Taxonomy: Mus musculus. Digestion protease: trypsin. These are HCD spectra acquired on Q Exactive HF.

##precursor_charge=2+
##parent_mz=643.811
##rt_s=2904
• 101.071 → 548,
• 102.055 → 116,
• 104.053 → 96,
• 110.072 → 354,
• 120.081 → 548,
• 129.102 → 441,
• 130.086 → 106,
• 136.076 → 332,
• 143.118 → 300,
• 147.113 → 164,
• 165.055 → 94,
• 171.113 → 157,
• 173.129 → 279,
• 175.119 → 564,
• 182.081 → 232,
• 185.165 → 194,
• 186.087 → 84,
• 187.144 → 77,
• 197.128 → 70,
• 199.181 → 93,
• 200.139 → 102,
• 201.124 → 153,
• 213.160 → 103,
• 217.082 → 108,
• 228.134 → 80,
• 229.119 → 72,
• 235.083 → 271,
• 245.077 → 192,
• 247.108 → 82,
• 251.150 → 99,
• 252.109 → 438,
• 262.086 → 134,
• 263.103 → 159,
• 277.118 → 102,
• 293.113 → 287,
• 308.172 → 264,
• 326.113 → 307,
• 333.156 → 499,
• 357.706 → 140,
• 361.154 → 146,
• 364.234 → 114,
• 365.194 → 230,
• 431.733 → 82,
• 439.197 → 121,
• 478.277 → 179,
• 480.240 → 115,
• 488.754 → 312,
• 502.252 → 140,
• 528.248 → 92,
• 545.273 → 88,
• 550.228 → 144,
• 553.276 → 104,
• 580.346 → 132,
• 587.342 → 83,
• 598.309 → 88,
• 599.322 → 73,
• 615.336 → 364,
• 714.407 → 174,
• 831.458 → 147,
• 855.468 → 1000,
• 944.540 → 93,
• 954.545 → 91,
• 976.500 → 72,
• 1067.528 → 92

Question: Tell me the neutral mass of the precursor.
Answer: With 1.00728 as the proton mass, (m/z − 1.00728) × 2 = 1285.607 Da.

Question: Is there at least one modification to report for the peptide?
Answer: No, none.

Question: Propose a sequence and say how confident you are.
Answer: NHLLHVFDEY - 99%

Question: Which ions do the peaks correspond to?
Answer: {"120.081": "immonium F", "252.109": "b2", "615.336": "b5", "110.072": "immonium H", "136.076": "immonium Y", "488.754": "b8^2+", "293.113": "y2-18", "235.083": "b2-17", "308.172": "b5^2+", "182.081": "y1", "365.194": "b3", "478.277": "b4", "714.407": "b6", "357.706": "b6^2+", "102.055": "immonium E", "480.240": "b8-17^2+", "364.234": "internal HLL", "553.276": "b9^2+", "598.309": "b5-17", "587.342": "a5", "976.500": "b8"}

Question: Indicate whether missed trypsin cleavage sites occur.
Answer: It has none.

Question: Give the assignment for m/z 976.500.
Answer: What appears at m/z 976.500 is b8, namely the first 8 residues (NHLLHVFD), charge 1+.

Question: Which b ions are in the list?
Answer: b2, b3, b4, b5, b6, b8 and b9.

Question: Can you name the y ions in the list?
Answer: y1.